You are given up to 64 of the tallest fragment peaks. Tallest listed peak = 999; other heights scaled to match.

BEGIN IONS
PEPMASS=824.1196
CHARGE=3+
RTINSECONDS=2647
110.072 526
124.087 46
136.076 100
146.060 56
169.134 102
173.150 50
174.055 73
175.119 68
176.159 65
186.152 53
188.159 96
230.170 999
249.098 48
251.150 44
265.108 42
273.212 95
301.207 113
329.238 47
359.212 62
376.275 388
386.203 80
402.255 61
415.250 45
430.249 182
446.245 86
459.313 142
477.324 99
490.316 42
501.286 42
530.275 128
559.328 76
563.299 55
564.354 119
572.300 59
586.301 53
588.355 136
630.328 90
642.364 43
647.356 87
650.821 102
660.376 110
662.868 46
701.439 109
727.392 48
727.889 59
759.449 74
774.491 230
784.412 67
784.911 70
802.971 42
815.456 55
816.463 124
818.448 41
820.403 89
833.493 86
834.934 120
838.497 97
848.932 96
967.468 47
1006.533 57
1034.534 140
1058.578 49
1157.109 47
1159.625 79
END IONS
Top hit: [+229.1629]-AEAEW[+3.9949]FK[+229.1629]ENEPLSTK[+229.1629]
Probability correct: 90%
Modified residues: a TMT 6/10/11-plex tag on the N-terminus, oxidation to kynurenine on W5, a TMT 6/10/11-plex tag on K7 and a TMT 6/10/11-plex tag on K15
Chemical formula: C103[13C]12H179N22[15N]3O34
Calculated mass: 2469.3360 Da
Mass error: +0.4 ppm
Matched intensity: 46%
Bond coverage: 13 of 14
Protein: Titin (Ttn, A2ASS6)
Location: 14818-14832
Organism: Mus musculus
Precursor neutral mass: 2469.337 Da
Order taken from the database: P11-L12
Peak labels: intact tag at 230.170 | a1 at 273.212 | b1 at 301.207 | y1 at 376.275 | a2 at 402.255 | b2 at 430.249 | y2-H2O at 459.313 | y2 at 477.324 | b3 at 501.286 | y3 at 564.354 | b4 at 630.328 | b7^2+ at 662.868 | b8^2+ at 727.392 | b8^2+ M+1 at 727.889 | y5 at 774.491 | b9^2+ at 784.412 | b9^2+ M+1 at 784.911 | p-NH3^3+ at 818.448 | b5 at 820.403 | b10^2+ at 848.932 | b6 at 967.468

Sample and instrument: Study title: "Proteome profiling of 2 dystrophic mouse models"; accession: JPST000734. The sample was sourced from Mus musculus. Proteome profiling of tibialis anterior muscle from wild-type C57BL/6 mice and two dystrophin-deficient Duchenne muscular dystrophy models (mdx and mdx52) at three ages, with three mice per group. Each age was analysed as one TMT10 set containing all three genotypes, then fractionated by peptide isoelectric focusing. Conditions of this sample: strain: C57BL/6 background; material: tibialis anterior muscle; health: mixed: healthy and Duchenne muscular dystrophy models; multiplexed genotypes: wild type, mdx, mdx52 (3 mice each); fraction: IEF fraction 56. The proteins had been digested by trypsin. Instrument: Q Exactive, HCD.